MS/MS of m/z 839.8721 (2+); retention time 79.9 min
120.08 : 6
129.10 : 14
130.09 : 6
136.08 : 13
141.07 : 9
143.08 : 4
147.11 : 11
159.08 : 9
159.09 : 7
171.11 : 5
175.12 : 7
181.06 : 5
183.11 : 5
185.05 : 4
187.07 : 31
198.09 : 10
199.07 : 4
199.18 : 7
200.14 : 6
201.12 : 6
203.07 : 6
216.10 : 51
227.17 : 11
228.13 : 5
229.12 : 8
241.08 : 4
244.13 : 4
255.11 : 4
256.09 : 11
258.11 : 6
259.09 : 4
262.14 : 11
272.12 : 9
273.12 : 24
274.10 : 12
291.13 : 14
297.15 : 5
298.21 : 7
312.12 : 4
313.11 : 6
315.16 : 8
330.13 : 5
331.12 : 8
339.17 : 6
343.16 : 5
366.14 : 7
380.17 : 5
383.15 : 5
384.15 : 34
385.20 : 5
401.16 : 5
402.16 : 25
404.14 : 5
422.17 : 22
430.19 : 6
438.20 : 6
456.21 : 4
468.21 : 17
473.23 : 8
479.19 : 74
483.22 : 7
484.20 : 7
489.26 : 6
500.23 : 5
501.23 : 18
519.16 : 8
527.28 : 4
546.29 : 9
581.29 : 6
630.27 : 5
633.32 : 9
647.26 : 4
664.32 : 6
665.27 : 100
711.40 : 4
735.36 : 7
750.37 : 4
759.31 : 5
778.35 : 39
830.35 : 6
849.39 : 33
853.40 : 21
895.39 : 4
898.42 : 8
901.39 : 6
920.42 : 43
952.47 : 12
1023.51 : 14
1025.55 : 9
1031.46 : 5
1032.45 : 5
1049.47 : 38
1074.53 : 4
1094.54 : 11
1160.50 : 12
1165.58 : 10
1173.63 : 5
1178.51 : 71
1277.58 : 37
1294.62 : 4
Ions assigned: 147.11 is y1; 262.14 is y2; 422.17 is y3; 479.19 is y4; 665.27 is y5; 778.35 is y6; 849.39 is y7; 920.42 is y8; 1049.47 is y9; 1178.51 is y10; 1277.58 is y11; 187.07 is b2; 274.10 is b3; 402.16 is b4; 501.23 is b5; 630.27 is b6; 759.31 is b7; 830.35 is b8; 901.39 is b9; 129.10 is y1-18; 130.09 is y1-17; 244.13 is y2-18; 647.26 is y5-18; 1031.46 is y9-18; 1160.50 is y10-18; 256.09 is b3-18; 384.15 is b4-18; 483.22 is b5-18; 484.20 is b5-17; 159.08 is a2; 473.23 is a5; 143.08 is internal-AA; 185.05 is internal-DS-18; 198.09 is internal-SQ-18; 200.14 is internal-QV-28; 201.12 is internal-VE-28; 203.07 is internal-DS; 216.10 is internal-SQ; 228.13 is internal-QV; 229.12 is internal-VE; 241.08 is internal-EE-18; 259.09 is internal-EE; 272.12 is internal-EAA; 297.15 is internal-SQV-18; 312.12 is internal-EEA-18; 313.11 is internal-DSQ-18; 315.16 is internal-SQV; 330.13 is internal-EEA; 331.12 is internal-DSQ; 385.20 is internal-EAAI; 401.16 is internal-EEAA; 404.14 is internal-WGC[+57.0215]; 430.19 is internal-DSQV; 519.16 is internal-WGC[+57.0215]D; 159.09 is immonium W; 1032.45 is y9-18+i
Candidates: {"ADSQVEEAAIWGC[+57.0215]DK": "99%"}
Mods: carbamidomethylation on C13; Theoretical neutral mass: 1677.7305 Da; Explained intensity: 72%; Cleavages seen: 13 of 14; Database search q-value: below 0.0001

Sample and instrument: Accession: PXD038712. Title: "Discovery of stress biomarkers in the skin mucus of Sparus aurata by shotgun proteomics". This one is from Sparus aurata. Experimental condition: material: skin mucus; treatment: hypoxia. The proteins had been digested by trypsin. Spectrometer: Q Exactive.